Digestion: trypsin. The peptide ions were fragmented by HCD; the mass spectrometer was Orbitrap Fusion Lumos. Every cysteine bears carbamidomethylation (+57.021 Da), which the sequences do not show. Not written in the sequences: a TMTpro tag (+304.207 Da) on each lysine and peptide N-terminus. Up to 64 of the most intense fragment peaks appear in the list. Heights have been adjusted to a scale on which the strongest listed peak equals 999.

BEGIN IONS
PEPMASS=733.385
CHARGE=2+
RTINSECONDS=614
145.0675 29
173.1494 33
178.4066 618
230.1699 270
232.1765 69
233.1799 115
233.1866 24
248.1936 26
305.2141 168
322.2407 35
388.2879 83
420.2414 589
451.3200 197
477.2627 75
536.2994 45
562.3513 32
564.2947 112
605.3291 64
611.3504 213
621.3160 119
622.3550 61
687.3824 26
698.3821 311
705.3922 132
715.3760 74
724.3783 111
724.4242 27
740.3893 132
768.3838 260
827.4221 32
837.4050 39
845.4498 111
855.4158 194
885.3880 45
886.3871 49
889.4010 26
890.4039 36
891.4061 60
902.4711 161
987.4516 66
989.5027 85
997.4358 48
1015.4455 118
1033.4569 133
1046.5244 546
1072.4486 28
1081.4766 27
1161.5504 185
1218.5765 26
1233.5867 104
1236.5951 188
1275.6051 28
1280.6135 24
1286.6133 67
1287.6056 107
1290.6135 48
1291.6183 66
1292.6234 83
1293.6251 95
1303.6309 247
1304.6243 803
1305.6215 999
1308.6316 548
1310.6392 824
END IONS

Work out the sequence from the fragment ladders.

From precursor m/z 733.385 and charge 2+, the neutral mass comes to 1464.755 Da.

The y ions, taken from the C-terminus, build up from water plus a proton (19.018):
y1 451.3200: +432.3022 = K(+304.21)
y2 611.3504: +160.0304 = C(+57.02)
y3 698.3821: +87.0317 = S
y4 845.4498: +147.0677 = F
y5 902.4711: +57.0213 = G
y6 989.5027: +87.0316 = S
y7 1046.5244: +57.0217 = G
Delta (MH+ - last y): 419.24 = D with the terminal +304.21

Reading from the N-terminal end, the b series starts at a proton (1.007):
b1 420.2414: +419.2341 = D with the terminal +304.21
b2 477.2627: +57.0213 = G
b3 564.2947: +87.0320 = S
b4 621.3160: +57.0213 = G
b5 768.3838: +147.0678 = F
b6 855.4158: +87.0320 = S
b7 1015.4455: +160.0297 = C(+57.02)
Gap between the last b ion and the whole peptide (MH+, less water): 432.31 = K(+304.21)

The matched peptide reads DGSGFSCK and has a calculated mass of 1464.753 Da.

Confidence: 99%
Interpreted peaks:
  305.2141 tag ion
  420.2414 b1
  451.3200 y1
  477.2627 b2
  536.2994 a3
  564.2947 b3
  611.3504 y2
  621.3160 b4
  698.3821 y3
  724.3783 parent-H2O++
  740.3893 a5
  768.3838 b5
  827.4221 a6
  837.4050 b6-H2O
  845.4498 y4
  855.4158 b6
  902.4711 y5
  987.4516 a7
  989.5027 y6
  997.4358 b7-H2O
  1015.4455 b7
  1046.5244 y7